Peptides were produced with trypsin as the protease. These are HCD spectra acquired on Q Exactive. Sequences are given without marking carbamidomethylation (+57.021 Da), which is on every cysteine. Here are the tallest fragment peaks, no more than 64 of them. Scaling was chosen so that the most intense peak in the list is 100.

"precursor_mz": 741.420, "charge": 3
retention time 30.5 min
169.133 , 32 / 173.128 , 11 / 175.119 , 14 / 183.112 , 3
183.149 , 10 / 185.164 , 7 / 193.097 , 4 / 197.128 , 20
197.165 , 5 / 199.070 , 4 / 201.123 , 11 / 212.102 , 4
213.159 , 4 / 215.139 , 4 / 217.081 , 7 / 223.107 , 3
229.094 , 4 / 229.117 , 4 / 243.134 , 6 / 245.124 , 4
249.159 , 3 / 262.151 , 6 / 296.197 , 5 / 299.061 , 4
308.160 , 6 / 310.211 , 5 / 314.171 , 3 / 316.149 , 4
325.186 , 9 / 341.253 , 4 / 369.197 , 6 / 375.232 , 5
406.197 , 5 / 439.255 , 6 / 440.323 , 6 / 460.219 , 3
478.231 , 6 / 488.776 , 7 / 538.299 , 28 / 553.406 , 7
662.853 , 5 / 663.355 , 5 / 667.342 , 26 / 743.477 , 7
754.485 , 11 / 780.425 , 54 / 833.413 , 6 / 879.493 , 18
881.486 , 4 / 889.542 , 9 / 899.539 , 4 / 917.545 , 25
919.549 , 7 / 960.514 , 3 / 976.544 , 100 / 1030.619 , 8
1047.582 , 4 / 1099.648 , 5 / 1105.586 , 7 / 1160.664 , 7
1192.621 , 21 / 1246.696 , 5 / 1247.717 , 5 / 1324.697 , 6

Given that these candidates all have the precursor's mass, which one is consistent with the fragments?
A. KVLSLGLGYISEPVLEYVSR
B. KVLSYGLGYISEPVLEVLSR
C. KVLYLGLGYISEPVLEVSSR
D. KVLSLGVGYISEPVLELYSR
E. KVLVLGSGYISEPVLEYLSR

E; KVLVLGSGYISEPVLEYLSR. How many b and y ions match? 4 for A, 5 for B, 4 for C, 17 for D and 19 for E.

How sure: 99%
Annotated peaks: 169.133 -> PV-CO internal; 173.128 -> IS-CO internal; 175.119 -> y_1; 183.112 -> IS-H2O internal; 185.164 -> VL-CO internal; 197.128 -> PV internal; 199.070 -> SE-H2O internal; 201.123 -> IS internal; 213.159 -> VL internal; 215.139 -> LE-CO internal; 217.081 -> SE internal; 243.134 -> LE internal; 245.124 -> y_2-NH3; 262.151 -> y_2; 310.211 -> PVL internal; 341.253 -> b_3; 375.232 -> y_3; 406.197 -> LEY internal; 439.255 -> EPVL internal; 440.323 -> b_4; 488.776 -> y_8(2+); 538.299 -> y_4; 553.406 -> b_5; 667.342 -> y_5; 754.485 -> b_8; 780.425 -> y_6; 879.493 -> y_7; 899.539 -> b_9-H2O; 917.545 -> b_9; 976.544 -> y_8; 1030.619 -> b_10; 1047.582 -> y_19(2+); 1099.648 -> b_11-H2O; 1105.586 -> y_9; 1192.621 -> y_10; 1246.696 -> b_12